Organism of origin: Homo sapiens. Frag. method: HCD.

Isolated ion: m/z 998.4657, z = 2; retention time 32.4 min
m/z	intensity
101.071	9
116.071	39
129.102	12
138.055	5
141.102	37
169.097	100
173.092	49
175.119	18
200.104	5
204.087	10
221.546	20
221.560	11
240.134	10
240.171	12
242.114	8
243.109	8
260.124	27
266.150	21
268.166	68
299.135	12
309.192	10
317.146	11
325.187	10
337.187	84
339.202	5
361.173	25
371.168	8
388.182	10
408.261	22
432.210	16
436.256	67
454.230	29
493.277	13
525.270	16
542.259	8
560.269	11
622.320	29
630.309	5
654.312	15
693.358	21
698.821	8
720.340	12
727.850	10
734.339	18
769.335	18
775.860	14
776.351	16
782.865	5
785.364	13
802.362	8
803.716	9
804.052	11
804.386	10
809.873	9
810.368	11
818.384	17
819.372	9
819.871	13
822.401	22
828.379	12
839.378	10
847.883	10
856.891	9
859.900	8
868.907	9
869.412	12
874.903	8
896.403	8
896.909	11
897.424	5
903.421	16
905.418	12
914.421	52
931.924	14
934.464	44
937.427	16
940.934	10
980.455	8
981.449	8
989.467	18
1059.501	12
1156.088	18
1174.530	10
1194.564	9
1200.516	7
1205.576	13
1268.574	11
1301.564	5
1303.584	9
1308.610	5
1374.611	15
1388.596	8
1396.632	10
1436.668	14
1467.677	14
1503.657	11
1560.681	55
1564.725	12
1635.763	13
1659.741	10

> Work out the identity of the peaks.
  101.071 imm. Q
  116.071 y1
  141.102 a2
  169.097 b2
  173.092 y2
  200.104 internal-QA
  240.134 internal-APA
  242.114 y3-H2O
  243.109 internal-NQ
  260.124 y3
  266.150 b3
  268.166 internal-PAV
  309.192 a4
  317.146 internal-ATSG
  325.187 internal-PAVG
  337.187 b4
  339.202 internal-APAV
  361.173 y4
  371.168 internal-NQQ
  388.182 internal-QATS
  408.261 a5
  432.210 y5
  436.256 b5
  454.230 internal-PAVGE
  493.277 b6
  525.270 internal-PAVGEA
  542.259 y6-H2O
  560.269 y6
  622.320 b7
  693.358 b8
  782.865 b15^2+
  802.362 y8
  804.386 b9-H2O
  809.873 b16-NH3^2+
  810.368 b16-NH3^2+ isotope
  818.384 b16^2+
  822.401 b9
  856.891 y17-H2O^2+
  859.900 b17-H2O^2+
  868.907 b17^2+
  869.412 b17^2+ isotope
  903.421 b18-H2O^2+
  905.418 y18-H2O^2+
  914.421 y18^2+
  931.924 b19-H2O^2+
  937.427 b10
  940.934 b19^2+
  989.467 parent-H2O^2+
  1059.501 y10
  1174.530 y11
  1194.564 b12
  1303.584 y12
  1308.610 b13
  1374.611 y13
  1436.668 b14
  1503.657 y14
  1560.681 y15
  1564.725 b15
  1635.763 b16
  1659.741 y16

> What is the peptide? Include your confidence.
PAPAVGEAEDKENQQATSGP
Confidence in the match: 99%

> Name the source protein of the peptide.
Y-box-binding protein 3 (YBX3, P16989), residues 301 to 320.

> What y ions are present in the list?
y1, y2, y3, y4, y5, y6, y8, y10, y11, y12, y13, y14, y15, y16 and y18.

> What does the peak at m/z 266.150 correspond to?
The peak at m/z 266.150 is b3: the first 3 residues (PAP), charge 1+.